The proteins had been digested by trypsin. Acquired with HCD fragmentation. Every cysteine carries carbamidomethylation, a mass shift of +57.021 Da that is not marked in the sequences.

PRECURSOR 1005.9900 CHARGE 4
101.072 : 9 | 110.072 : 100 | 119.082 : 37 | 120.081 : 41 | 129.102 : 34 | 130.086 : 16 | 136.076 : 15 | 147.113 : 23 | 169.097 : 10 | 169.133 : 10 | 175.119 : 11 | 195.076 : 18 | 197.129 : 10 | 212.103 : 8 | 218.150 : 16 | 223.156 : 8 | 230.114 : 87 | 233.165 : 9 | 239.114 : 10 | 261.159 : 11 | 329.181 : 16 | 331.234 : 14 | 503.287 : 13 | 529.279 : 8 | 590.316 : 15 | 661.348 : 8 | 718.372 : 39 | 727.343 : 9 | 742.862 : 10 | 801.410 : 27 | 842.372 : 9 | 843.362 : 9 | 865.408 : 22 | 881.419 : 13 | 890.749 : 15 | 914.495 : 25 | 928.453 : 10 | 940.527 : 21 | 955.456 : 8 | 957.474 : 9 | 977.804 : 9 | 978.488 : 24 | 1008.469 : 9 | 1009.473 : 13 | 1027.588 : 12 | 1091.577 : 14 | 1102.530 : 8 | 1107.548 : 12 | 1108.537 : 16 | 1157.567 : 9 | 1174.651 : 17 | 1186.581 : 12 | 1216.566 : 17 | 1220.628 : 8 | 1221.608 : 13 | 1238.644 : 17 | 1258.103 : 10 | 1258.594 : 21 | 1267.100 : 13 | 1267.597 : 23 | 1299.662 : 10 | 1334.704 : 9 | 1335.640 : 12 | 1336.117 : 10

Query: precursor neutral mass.
Applying (m/z − 1.00728) × 4 yields 4019.931 Da.

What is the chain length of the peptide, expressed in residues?
36 amino acid residues.

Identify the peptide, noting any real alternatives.
TQVCGILREELFQGDAFHQSDTHIFIIM(ox)GASGDLAK (90%)

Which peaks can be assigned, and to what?
101.072 [immonium Q], 110.072 [immonium H], 120.081 [immonium F], 129.102 [y1-H2O], 130.086 [y1-NH3], 147.113 [y1], 212.103 [b2-H2O], 218.150 [y2], 230.114 [b2], 233.165 [int. LF-CO], 239.114 [int. TH], 261.159 [int. LF], 329.181 [b3], 331.234 [y3], 503.287 [y5], 529.279 [b9^2], 590.316 [y6], 661.348 [y7], 718.372 [y8], 801.410 [y9-CH4SO], 865.408 [y9], 890.749 [b23^3], 914.495 [y10-CH4SO], 928.453 [b24^3], 978.488 [y10], 1091.577 [y11], 1102.530 [y20^2], 1174.651 [y12-CH4SO], 1186.581 [b10], 1216.566 [b21^2], 1220.628 [y12-H2O], 1221.608 [y12-NH3], 1238.644 [y12], 1258.103 [b22-H2O^2], 1258.594 [b22-NH3^2], 1267.100 [b22^2], 1267.597 [b22^2 M+1], 1299.662 [b11], 1334.704 [y13-NH3], 1335.640 [b23^2]

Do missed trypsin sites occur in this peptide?
The number of missed sites is 1: after R8.

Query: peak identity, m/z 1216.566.
mz=1216.566; ion=b21^2; description=the first 21 residues (TQVCGILREELFQGDAFHQSD), charge 2+

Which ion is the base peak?
mz=110.072; ion=immonium H; description=the immonium ion of histidine